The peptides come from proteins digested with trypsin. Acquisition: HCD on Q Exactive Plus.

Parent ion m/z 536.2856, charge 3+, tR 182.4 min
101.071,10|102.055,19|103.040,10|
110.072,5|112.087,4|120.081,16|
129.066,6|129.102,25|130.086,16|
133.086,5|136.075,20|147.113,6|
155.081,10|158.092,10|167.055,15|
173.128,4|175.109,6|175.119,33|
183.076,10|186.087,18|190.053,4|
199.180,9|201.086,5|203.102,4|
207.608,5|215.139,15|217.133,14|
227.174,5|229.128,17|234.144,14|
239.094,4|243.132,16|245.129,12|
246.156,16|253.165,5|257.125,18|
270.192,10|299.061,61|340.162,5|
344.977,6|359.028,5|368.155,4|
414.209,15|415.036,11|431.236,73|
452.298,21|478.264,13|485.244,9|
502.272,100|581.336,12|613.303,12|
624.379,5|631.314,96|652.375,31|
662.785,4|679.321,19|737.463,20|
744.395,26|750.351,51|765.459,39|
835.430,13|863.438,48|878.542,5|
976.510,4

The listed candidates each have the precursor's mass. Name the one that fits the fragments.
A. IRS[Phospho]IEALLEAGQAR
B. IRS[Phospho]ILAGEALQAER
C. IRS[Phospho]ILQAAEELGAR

Answer: A

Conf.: 90%
Fragment ions: 101.07: immonium Q | 102.06: immonium E | 112.09: immonium R-NH3 | 129.07: internal AG | 158.09: y1-NH3 | 175.12: y1 | 183.08: internal EA-H2O | 186.09: internal GQ | 199.18: internal LL-CO | 201.09: internal EA | 207.61: y4-NH3++ | 215.14: internal IE-CO | 227.17: internal LL | 229.13: y2-NH3 | 243.13: internal IE | 246.16: y2 | 253.17: b2-NH3 | 257.13: internal AGQ | 270.19: b2 | 340.16: b5++ | 414.21: y4-NH3 | 431.24: y4 | 452.30: b4-H3PO4 | 485.24: y5-NH3 | 502.27: y5 | 581.34: b5-H3PO4 | 613.30: y6-H2O | 631.31: y6 | 652.38: b6-H3PO4 | 679.32: b5 | 744.40: y7 | 750.35: b6 | 765.46: b7-H3PO4 | 863.44: b7 | 878.54: b8-H3PO4